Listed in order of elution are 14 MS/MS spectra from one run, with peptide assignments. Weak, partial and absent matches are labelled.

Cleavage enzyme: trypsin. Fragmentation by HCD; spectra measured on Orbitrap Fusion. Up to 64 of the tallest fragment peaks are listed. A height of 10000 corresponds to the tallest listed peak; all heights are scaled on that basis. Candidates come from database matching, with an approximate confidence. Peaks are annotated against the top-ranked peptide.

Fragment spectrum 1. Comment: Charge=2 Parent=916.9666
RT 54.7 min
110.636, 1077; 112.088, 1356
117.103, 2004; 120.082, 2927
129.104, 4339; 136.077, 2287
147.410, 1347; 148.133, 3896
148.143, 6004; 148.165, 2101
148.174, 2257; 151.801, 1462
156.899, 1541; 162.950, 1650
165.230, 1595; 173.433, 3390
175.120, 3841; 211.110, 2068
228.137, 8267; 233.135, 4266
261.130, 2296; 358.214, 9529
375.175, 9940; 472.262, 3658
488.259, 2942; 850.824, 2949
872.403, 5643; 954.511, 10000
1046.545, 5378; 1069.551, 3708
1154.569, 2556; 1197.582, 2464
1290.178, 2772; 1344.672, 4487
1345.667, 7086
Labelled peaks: y3 at 358.21, y4 at 472.26, y9 at 954.51, y12 at 1344.67, b2 at 228.14, b3 at 375.18, b4 at 488.26, y1-H2O at 129.10, b2-NH3 at 211.11, imm. F at 120.08, y12 M+1 at 1345.67
Interpretation: VQM[Oxidation]IFQDPANSLNPNK with an M+1 precursor
Estimated confidence: 90%

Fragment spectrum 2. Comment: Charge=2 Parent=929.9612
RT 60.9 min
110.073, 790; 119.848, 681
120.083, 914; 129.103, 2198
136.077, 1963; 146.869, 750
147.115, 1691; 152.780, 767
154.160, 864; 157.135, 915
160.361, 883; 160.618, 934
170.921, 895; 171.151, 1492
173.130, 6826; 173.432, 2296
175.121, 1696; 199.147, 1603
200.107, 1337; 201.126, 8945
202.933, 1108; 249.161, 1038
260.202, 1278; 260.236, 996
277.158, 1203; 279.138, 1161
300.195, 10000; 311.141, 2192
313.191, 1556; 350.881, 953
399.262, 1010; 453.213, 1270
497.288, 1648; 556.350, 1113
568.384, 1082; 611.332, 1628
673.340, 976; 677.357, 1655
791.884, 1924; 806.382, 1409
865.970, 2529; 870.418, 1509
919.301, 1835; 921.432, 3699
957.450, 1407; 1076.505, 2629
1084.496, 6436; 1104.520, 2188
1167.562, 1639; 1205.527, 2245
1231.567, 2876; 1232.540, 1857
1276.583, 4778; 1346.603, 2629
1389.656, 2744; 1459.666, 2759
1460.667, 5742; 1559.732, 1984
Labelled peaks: y1 at 147.12, y2 at 260.20, y6 at 677.36, y8 at 921.43, y9 at 1084.50, y10 at 1231.57, y12 at 1459.67, b2 at 201.13, b3 at 300.20, b4 at 399.26, y1-H2O at 129.10, a2 at 173.13, int VVN at 313.19, imm. F at 120.08, imm. Y at 136.08, y12 M+1 at 1460.67
Interpretation: SIVVNNFYDEENSSLK with an M+1 precursor
Estimated confidence: 98%

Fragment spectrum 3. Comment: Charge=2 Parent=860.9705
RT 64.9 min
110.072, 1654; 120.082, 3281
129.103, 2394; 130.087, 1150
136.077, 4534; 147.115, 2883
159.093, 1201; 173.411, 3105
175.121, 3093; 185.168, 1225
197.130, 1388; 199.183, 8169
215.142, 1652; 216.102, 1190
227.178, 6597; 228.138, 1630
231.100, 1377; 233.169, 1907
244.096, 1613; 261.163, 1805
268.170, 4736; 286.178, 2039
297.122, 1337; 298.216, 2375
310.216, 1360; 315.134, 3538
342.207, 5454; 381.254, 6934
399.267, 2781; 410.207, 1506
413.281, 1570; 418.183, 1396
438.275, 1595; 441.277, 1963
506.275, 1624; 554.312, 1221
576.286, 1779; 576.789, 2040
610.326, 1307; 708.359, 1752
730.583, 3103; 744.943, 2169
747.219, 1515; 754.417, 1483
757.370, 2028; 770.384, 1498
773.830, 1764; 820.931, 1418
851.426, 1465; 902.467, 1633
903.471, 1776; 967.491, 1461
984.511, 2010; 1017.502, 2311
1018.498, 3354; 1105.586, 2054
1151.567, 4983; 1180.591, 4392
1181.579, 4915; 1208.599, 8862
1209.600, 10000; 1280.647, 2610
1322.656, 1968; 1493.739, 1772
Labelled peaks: y1 at 147.12, y8 at 967.49, y10 at 1151.57, y10^2 at 576.29, y11 at 1208.60, y14 at 1493.74, b2 at 227.18, b3 at 298.22, b4 at 399.27, y1-H2O at 129.10, y1-NH3 at 130.09, b4-H2O at 381.25, a2 at 199.18, int IGP at 268.17, int IAT at 286.18, int EVL at 342.21, imm. Y at 136.08, y10^2 M+1 at 576.79, y11 M+1 at 1209.60
Interpretation: LIATIGPSSDNYEVLK with an M+1 precursor
Estimated confidence: 90%

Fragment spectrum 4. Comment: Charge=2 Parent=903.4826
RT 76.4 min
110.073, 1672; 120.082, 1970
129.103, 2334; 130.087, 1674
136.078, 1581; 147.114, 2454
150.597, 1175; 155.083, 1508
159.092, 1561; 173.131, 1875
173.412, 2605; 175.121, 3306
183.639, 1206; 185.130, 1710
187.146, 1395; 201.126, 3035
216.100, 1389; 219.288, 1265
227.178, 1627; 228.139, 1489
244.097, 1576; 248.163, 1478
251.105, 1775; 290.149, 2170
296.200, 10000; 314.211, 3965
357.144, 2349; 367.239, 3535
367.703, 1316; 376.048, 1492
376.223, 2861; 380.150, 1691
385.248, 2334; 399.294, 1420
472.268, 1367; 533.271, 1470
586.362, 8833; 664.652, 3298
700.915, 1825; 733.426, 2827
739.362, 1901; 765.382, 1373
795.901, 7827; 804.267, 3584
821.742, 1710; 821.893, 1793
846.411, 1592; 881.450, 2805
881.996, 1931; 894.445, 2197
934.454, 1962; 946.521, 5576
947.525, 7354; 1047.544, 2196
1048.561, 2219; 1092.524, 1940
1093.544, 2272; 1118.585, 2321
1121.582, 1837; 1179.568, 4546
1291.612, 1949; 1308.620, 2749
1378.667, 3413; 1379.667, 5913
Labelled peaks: y1 at 147.11, y2 at 248.16, y3 at 376.22, y5 at 586.36, y6 at 733.43, y9 at 1092.52, y10 at 1179.57, y12 at 1378.67, b2 at 201.13, b3 at 314.21, y1-H2O at 129.10, y1-NH3 at 130.09, b3-H2O at 296.20, a2 at 173.13, int SLLA at 385.25, imm. F at 120.08, y12 M+1 at 1379.67
Interpretation: ISLLAQSDEDFPIQTK with an M+1 precursor
Estimated confidence: 95%

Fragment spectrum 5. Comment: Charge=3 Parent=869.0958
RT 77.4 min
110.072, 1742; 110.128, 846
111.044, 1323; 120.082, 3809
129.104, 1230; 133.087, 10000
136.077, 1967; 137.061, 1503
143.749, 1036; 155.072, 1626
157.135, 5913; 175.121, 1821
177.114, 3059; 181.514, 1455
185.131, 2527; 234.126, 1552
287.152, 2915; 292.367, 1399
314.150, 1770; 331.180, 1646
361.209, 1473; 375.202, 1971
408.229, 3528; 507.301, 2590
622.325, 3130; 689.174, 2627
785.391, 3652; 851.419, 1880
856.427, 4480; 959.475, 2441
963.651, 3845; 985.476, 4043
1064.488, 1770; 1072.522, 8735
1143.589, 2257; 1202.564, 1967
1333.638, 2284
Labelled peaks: y3 at 408.23, y4 at 507.30, y5 at 622.33, y6 at 785.39, y7 at 856.43, y8 at 985.48, y9 at 1072.52, y11 at 1333.64, b2 at 185.13, b9 at 959.48, b11 at 1143.59, y1-H2O at 129.10, y10-NH3 at 1202.56, a2 at 157.14, int AQN at 314.15, imm. H at 110.07, imm. F at 120.08, imm. Y at 136.08
Interpretation: ALQSGTTHYLAQNFSEAYDVNFK with an M+1 precursor
Estimated confidence: 90%

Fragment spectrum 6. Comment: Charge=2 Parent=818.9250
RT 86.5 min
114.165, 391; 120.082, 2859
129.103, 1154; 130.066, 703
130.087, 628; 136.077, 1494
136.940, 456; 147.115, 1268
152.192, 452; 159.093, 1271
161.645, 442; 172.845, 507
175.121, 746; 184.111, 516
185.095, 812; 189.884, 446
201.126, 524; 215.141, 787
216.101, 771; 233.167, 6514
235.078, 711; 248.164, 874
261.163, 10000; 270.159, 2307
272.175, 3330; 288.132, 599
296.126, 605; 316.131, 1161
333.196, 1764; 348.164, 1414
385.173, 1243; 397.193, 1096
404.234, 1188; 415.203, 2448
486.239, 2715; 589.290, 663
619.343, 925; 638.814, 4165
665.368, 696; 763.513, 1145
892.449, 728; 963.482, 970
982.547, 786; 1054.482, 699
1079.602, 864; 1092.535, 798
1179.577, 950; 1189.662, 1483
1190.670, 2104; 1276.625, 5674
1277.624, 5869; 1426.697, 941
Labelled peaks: y1 at 147.12, y2 at 248.16, y5 at 619.34, y7 at 892.45, y8 at 963.48, y9 at 1092.54, y10 at 1179.58, y11 at 1276.63, y11^2 at 638.81, b2 at 261.16, y1-H2O at 129.10, y1-NH3 at 130.09, a2 at 233.17, int PS at 185.10, int IT at 215.14, int WE at 316.13, imm. F at 120.08, imm. W at 159.09, y11 M+1 at 1277.62
Interpretation: FLVPSEASWEEITK with an M+1 precursor
Estimated confidence: 99%

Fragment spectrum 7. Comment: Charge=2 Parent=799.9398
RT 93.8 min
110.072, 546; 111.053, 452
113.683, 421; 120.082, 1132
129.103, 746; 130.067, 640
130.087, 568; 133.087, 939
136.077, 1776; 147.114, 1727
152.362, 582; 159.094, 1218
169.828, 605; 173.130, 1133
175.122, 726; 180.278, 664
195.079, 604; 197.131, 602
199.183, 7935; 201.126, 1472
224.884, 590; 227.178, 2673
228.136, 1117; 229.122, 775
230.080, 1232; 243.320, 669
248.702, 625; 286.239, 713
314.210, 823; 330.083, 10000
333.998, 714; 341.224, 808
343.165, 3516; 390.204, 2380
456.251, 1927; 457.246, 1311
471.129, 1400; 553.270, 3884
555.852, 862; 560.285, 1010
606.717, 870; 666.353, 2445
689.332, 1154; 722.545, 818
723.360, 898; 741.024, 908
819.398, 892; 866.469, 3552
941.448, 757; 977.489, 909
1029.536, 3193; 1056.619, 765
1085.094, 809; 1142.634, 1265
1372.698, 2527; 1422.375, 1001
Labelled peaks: y1 at 147.11, y3 at 390.20, y4 at 553.27, y5 at 666.35, y7 at 866.47, y8 at 1029.54, y9 at 1142.63, b2 at 227.18, b3 at 341.22, b4 at 456.25, y1-H2O at 129.10, y1-NH3 at 130.09, a2 at 199.18, int SII at 314.21, int IND at 343.17, imm. Y at 136.08
Interpretation: LINDLYSIIYNEK with an M+1 precursor
Estimated confidence: 99%

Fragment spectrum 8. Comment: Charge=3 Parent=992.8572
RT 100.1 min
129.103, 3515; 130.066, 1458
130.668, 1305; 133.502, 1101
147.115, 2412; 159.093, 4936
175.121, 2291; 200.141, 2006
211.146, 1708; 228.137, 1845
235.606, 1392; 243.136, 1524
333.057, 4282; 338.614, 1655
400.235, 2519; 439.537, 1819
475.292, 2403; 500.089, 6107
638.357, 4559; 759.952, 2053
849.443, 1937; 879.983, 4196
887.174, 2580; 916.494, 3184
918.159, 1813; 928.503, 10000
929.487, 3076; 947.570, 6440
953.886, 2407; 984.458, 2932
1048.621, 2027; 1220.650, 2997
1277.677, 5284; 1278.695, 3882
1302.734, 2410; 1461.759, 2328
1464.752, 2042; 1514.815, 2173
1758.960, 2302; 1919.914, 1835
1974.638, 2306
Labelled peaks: y1 at 147.12, y5 at 475.29, y6 at 638.36, y9 at 947.57, y10 at 1048.62, y12 at 1220.65, y13 at 1277.68, y1-H2O at 129.10, imm. W at 159.09
Interpretation: LKN[Deamidated]DLSVSGINLEEWGGDTPIVYGSALK
Estimated confidence: 45%
Alternatives: LKNDLSVSGIN[Deamidated]LEEWGGDTPIVYGSALK [40%]; LKNDLSVSGINLEEWGGDTPIVYGSALK with an M+1 precursor [5%]

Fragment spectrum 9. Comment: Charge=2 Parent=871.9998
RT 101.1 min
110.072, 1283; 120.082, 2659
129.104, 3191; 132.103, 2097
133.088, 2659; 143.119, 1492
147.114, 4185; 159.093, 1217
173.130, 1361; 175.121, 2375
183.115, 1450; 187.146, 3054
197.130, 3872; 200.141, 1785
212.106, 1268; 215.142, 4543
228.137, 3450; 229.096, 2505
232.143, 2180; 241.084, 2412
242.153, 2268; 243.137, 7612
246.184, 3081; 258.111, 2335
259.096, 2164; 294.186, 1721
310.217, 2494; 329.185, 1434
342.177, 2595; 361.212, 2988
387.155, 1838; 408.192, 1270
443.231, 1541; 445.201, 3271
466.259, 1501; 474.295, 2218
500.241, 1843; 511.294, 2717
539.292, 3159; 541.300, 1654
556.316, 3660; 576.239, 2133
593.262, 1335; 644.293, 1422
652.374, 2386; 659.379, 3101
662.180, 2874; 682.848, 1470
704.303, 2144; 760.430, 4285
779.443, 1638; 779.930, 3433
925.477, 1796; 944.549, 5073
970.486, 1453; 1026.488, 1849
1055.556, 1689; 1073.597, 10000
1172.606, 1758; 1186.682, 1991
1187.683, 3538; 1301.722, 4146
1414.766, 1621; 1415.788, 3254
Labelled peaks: y1 at 147.11, y2 at 246.18, y3 at 361.21, y4 at 474.30, y6 at 659.38, y7 at 760.43, y9 at 944.55, y10 at 1073.60, y11 at 1186.68, y13 at 1414.77, b2 at 215.14, b5 at 556.32, y1-H2O at 129.10, b2-H2O at 197.13, b3-H2O at 310.22, b5-NH3 at 539.29, b6-NH3 at 652.37, a2 at 187.15, int TLN at 329.19, int TLNN at 443.23, y11 M+1 at 1187.68
Interpretation: LTLNNIEALTNAIDVK with an M+1 precursor
Estimated confidence: 99%

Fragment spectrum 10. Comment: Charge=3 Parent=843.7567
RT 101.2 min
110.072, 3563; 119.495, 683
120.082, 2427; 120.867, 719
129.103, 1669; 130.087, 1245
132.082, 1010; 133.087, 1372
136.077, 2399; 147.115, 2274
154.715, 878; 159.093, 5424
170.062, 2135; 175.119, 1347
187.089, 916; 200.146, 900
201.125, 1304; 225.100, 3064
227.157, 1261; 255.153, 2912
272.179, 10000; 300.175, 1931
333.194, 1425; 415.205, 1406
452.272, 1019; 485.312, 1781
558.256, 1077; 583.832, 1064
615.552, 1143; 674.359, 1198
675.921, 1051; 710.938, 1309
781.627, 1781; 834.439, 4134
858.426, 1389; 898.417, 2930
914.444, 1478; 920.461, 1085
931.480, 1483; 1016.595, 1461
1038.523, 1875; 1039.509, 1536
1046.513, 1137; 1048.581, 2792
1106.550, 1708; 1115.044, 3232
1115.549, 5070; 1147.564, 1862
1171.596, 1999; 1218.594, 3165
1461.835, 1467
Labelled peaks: y1 at 147.12, y2 at 333.19, y5 at 674.36, y7 at 931.48, y8 at 1046.51, y9 at 1147.56, y10 at 1218.59, y19^2 at 1115.04, y20^2 at 1171.60, b2 at 300.18, b3 at 415.21, y1-H2O at 129.10, y1-NH3 at 130.09, y7-NH3 at 914.44, y19-NH3^2 at 1106.55, a2 at 272.18, imm. H at 110.07, imm. F at 120.08, imm. W at 159.09, y19^2 M+1 at 1115.55
Interpretation: WIDLGNDHFVLATDQELNNWK with an M+1 precursor
Estimated confidence: 90%

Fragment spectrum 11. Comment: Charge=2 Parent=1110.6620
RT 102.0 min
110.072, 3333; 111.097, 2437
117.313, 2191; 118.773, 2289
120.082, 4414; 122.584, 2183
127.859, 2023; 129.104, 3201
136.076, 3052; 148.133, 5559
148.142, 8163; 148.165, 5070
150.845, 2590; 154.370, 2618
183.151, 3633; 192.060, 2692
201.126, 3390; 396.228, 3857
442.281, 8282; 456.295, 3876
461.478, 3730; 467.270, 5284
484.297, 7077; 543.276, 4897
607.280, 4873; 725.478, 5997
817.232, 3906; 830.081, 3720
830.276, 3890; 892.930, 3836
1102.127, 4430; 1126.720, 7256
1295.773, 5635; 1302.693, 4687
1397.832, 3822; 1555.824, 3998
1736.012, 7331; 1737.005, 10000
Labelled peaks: y4 at 442.28, y7 at 725.48, y13 at 1295.77, y17 at 1736.01, b5 at 484.30, b4-NH3 at 396.23, b5-NH3 at 467.27, a5 at 456.30, y17 M+1 at 1737.01
Interpretation: KAVNAPLETGITAIDAVLPIGR with an M+1 precursor
Estimated confidence: 60%
Alternatives: something unlisted [40%]

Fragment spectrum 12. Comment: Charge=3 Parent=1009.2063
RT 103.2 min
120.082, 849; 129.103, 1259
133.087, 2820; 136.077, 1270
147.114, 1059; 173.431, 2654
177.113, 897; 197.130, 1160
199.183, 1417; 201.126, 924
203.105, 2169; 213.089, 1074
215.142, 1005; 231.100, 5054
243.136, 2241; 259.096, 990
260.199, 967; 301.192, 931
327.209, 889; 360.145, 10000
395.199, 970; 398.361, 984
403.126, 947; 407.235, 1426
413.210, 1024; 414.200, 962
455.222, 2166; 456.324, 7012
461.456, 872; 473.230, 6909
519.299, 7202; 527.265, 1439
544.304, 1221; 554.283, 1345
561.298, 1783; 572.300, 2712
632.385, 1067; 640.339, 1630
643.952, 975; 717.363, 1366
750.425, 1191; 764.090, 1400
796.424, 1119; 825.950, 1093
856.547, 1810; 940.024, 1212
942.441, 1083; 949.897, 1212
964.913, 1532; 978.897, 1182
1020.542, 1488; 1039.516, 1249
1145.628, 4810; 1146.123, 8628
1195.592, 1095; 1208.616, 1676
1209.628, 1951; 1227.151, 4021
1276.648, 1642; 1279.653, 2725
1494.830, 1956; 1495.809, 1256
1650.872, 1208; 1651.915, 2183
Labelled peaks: y1 at 147.11, y2 at 260.20, y4 at 456.32, y8 at 856.55, y14 at 1494.83, y16^2 at 825.95, y22^2 at 1145.63, y23^2 at 1227.15, b2 at 231.10, b3 at 360.15, b4 at 473.23, b5 at 572.30, y1-H2O at 129.10, b2-H2O at 213.09, b4-H2O at 455.22, b5-H2O at 554.28, b6-H2O at 717.36, a2 at 203.11, a5 at 544.30, int VP at 197.13, int TV at 201.13, int EL-CO at 215.14, int EL at 243.14, int EE at 259.10, int VNL at 327.21, int PDTV at 413.21, int PDTVNL at 640.34, imm. Y at 136.08, y22^2 M+1 at 1146.12
Interpretation: TEELVYPDTVNLGVAVDTDHGLMVPVIK with an M+1 precursor
Estimated confidence: 90%

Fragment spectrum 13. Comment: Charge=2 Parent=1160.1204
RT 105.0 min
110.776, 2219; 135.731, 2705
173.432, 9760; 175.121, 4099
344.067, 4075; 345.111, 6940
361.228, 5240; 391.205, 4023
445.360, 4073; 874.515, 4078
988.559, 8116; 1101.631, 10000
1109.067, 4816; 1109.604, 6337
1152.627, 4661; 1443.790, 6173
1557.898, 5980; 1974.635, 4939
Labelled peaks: y1 at 175.12, y3 at 361.23, y8 at 874.52, y9 at 988.56, y10 at 1101.63, y13 at 1443.79, y21^2 at 1109.07
Interpretation: TPGYSGAQLENVINEASLLSVR with an M+1 precursor
Estimated confidence: 90%

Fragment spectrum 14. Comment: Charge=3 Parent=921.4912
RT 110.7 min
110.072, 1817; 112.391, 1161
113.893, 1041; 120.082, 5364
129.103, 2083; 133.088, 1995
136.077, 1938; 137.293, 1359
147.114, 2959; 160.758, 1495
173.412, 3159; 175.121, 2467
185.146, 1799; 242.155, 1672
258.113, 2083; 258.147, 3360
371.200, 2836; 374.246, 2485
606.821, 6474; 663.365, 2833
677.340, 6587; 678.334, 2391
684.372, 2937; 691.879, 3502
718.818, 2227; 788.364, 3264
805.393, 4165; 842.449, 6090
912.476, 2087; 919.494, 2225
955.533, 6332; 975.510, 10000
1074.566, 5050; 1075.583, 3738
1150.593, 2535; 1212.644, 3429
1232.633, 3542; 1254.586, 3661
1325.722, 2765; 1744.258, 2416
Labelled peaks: y1 at 147.11, y3 at 374.25, y6 at 677.34, y7 at 805.39, y9 at 975.51, y10 at 1074.57, y12 at 1232.63, b3 at 371.20, b6 at 684.37, b8 at 842.45, b9 at 955.53, b11 at 1212.64, b11^2 at 606.82, b12 at 1325.72, b12^2 at 663.37, b13^2 at 691.88, y1-H2O at 129.10, y2-NH3 at 258.15, y7-NH3 at 788.36, int LQ at 242.16, int QE at 258.11, imm. F at 120.08
Interpretation: RVDELASALQELGFSAVGIQGDMVQK with an M+1 precursor
Estimated confidence: 99%